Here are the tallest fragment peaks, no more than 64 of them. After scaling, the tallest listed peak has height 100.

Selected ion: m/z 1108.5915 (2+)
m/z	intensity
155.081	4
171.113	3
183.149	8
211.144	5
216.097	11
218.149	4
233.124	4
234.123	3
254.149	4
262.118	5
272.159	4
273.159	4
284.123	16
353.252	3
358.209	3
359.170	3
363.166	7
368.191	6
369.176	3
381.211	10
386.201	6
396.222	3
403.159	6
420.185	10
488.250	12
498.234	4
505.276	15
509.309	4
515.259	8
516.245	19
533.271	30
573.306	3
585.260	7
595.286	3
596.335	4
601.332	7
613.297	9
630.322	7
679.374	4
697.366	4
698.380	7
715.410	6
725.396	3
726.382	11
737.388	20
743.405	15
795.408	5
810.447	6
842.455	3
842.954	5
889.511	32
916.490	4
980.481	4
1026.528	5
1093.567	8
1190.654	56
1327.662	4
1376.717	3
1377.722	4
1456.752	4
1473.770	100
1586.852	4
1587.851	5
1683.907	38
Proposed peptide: GITNFPIPGEPGFPLNAIYAK (99%)
PTMs: none
Monoisotopic mass: 2215.1677 Da
Error: +0.3 ppm
Matched intensity: 83%
Cleavages seen: 12 of 20
Protein match: Actin-related protein 2/3 complex subunit 3 (ARPC3, O15145)
Observed mass: 2215.168 Da
Ion assignments:
218.15,y2 +AK
381.21,y3 +Y
679.37,y6 +NAI
889.51,y8 +PL
1190.65,y11 +PGF
1376.72,y13 +GE
1473.77,y14 +P
737.39,y14^2
1586.85,y15 +I
1683.91,y16 +P
842.46,y16^2
171.11,b2 +GI
272.16,b3 +T
386.20,b4 +N
533.27,b5 +F
630.32,b6 +P
743.41,b7 +I
1026.53,b10 +PGE
1327.66,b13 +PGF
1456.75,y14-NH3
254.15,b3-H2O
368.19,b4-H2O
369.18,b4-NH3
515.26,b5-H2O
516.25,b5-NH3
613.30,b6-NH3
725.40,b7-H2O
726.38,b7-NH3
358.21,a4
505.28,a5
715.41,a7
155.08,PG internal
183.15,PI-CO internal
211.14,PI internal
216.10,TN internal
234.12,NF-CO internal
262.12,NF internal
284.12,PGE internal
359.17,NFP internal
363.17,TNF internal
396.22,PLNA internal
509.31,PLNAI internal
842.95,y16^2 M+1
1377.72,y13 M+1
1587.85,y15 M+1

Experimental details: The sample is from Homo sapiens. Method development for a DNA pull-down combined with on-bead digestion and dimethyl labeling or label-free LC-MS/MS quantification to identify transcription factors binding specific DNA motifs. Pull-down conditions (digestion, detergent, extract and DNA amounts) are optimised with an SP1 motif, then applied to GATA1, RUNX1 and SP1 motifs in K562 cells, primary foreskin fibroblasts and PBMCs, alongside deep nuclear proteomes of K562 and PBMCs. Precursors were fragmented using HCD.